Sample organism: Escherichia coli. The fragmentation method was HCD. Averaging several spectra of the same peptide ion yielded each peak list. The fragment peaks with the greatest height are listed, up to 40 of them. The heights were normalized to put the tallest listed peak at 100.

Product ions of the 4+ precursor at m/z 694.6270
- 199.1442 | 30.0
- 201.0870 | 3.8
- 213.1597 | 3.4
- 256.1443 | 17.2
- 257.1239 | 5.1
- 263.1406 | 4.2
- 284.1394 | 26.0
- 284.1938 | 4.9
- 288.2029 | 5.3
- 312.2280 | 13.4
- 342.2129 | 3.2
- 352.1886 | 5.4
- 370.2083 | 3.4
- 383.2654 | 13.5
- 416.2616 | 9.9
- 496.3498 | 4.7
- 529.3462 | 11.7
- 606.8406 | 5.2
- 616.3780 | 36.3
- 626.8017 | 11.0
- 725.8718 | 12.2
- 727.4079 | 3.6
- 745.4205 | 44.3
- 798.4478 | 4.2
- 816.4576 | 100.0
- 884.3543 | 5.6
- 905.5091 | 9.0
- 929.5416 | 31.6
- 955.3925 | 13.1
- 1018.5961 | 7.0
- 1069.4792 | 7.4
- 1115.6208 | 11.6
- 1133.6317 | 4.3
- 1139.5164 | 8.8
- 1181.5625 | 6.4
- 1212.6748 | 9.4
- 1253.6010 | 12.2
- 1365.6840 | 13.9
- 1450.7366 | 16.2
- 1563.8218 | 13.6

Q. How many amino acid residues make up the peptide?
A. Number of residues: 25.

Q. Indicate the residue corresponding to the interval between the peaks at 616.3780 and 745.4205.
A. A difference of 129.0425 is observed; it matches glutamate (E), residue mass 129.0426.

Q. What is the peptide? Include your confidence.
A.
1. VVLAIANDSHLMADLPWIAESIQLR	firm

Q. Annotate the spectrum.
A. 199.1442 (b2), 201.0870 (int(AE)), 213.1597 (int(VL)), 256.1443 (int(PW-CO)), 284.1394 (int(PW)), 284.1938 (int(VLA)), 288.2029 (y2), 312.2280 (b3), 370.2083 (int(AIAN)), 383.2654 (b4), 416.2616 (y3), 496.3498 (b5), 529.3462 (y4), 606.8406 (y10++), 616.3780 (y5), 725.8718 (b14++), 727.4079 (y6-H2O), 745.4205 (y6), 798.4478 (y7-H2O), 816.4576 (y7), 929.5416 (y8), 1115.6208 (y9), 1133.6317 (b11), 1212.6748 (y10), 1450.7366 (b14), 1563.8218 (b15)

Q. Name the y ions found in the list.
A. y2, y3, y4, y5, y6, y7, y8, y9 and y10.

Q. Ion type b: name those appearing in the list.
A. b2, b3, b4, b5, b11, b14 and b15.

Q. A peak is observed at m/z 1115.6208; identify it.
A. m/z 1115.6208 is due to y9, that is, the last 9 residues (WIAESIQLR), charge 1+.